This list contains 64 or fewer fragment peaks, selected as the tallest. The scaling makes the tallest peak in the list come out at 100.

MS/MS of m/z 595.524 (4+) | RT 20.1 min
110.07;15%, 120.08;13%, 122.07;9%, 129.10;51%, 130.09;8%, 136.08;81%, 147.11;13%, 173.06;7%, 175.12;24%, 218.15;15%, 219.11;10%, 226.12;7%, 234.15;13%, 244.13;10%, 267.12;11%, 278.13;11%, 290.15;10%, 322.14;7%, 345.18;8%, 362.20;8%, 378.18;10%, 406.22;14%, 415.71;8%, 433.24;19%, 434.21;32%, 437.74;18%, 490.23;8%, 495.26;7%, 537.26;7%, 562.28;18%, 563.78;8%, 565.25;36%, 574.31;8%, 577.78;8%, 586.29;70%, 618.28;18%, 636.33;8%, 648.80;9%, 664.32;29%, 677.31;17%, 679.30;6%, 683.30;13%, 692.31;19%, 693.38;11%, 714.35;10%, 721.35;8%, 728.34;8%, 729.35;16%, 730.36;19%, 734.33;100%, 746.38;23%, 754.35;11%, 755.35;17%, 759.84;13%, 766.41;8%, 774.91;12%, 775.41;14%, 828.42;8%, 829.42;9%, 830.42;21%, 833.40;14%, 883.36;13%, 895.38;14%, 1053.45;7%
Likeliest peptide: [Formyl]-HQGVMVGMGQKDSYVGDEAQSK (prob. 0.85)
Mods: formylation on the N-terminus
Elemental formula: C98H155N29O36S2
Matched intensity: 39%
Backbone bonds with an ion: 11 of 21
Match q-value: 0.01
Measured neutral mass: 2378.067 Da
Order not shown by the fragments: H1-Q10, K11-D12
Ions assigned: 110.07: Imm-H; 129.10: y1-H2O; 130.09: y1-NH3; 136.08: Imm-Y; 147.11: y1; 234.15: y2; 345.18: y3-NH3; 362.20: y3; 433.24: y4; 490.23: y9-NH3++; 562.28: y5; 648.80: b12++; 677.31: y6; 683.30: b13-H2O++; 692.31: b13++; 734.33: y7; 833.40: y8; 1053.45: b10

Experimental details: The sample was sourced from Homo sapiens. The sample: material: right atrium biopsy; clinical group: mitral valve regurgitation; fraction: 7. Enzyme: trypsin. These are HCD spectra acquired on Q Exactive.